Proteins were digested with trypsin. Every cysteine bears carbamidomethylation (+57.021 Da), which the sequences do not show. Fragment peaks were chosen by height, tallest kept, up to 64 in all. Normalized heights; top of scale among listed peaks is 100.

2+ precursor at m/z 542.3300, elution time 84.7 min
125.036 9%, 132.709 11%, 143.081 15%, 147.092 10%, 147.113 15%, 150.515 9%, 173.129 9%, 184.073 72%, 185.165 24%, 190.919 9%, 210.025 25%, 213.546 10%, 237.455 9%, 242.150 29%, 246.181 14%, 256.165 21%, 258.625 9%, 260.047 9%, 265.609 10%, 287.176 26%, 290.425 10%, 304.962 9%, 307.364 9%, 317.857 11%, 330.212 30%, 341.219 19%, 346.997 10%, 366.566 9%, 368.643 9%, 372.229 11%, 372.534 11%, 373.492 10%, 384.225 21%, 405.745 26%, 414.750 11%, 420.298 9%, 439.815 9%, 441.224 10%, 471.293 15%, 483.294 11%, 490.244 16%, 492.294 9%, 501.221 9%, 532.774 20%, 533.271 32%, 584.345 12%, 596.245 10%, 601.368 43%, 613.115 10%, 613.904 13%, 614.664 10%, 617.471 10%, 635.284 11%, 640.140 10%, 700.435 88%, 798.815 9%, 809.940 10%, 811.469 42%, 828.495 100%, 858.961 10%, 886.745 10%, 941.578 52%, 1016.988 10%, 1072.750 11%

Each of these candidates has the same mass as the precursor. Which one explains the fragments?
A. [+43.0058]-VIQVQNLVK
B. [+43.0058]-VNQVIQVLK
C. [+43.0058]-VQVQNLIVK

It's A: [+43.0058]-VIQVQNLVK. The number of matched b and y ions is 12 for A, 4 for B and 5 for C.

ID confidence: 0.85
Peak annotations: 143.081 -> b1, 147.113 -> y1, 246.181 -> y2, 256.165 -> b2, 341.219 -> int IQV, 384.225 -> b3, 414.750 -> y7(2+), 471.293 -> y8(2+), 483.294 -> b4, 584.345 -> y5-NH3, 601.368 -> y5, 700.435 -> y6, 811.469 -> y7-NH3, 828.495 -> y7, 941.578 -> y8